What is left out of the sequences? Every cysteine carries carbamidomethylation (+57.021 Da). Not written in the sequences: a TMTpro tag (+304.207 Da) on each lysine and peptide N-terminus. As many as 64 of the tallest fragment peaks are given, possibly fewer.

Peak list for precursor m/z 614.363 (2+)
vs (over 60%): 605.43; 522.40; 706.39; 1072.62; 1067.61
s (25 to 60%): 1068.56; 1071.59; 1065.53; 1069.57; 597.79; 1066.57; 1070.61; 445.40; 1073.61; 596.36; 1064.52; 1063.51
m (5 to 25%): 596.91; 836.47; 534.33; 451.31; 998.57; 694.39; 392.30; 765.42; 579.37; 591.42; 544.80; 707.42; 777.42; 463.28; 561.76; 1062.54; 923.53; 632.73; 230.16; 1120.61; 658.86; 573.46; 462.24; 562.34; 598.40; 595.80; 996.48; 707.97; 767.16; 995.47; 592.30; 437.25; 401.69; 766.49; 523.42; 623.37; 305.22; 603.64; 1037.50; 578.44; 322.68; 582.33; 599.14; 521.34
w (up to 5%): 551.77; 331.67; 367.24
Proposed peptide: SAAGDAK
Estimated confidence: 99%
Formula: C40[13C]14H92N10[15N]4O17
Share of listed intensity explained: 34%
Bond coverage: 6 of 6
From protein: Putative two-component system response regulator (KY5_5877, A0A291QHH9)
Protein positions: 149-155
Ions assigned: 451.31 is y1 +K; 522.40 is y2 +A; 694.39 is y4 +GD; 765.42 is y5 +A; 836.47 is y6 +A; 392.30 is b1 +S; 463.28 is b2 +A; 534.33 is b3 +A; 591.42 is b4 +G; 706.39 is b5 +D; 777.42 is b6 +A; 573.46 is b4-H2O; 605.43 is parent-H2O²⁺; 523.42 is y2 13C; 592.30 is b4 13C; 707.42 is b5 13C; 766.49 is y5 13C

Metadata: This one is from Streptomyces formicae. Recorded for this sample: material: whole-cell biomass; medium: SFM agar; time: 5 days growth. Proteins were proteolysed with trypsin. Mass spectrometer Orbitrap Eclipse, fragmentation CID. MS2 resolution: low (0.5 m/z tolerance).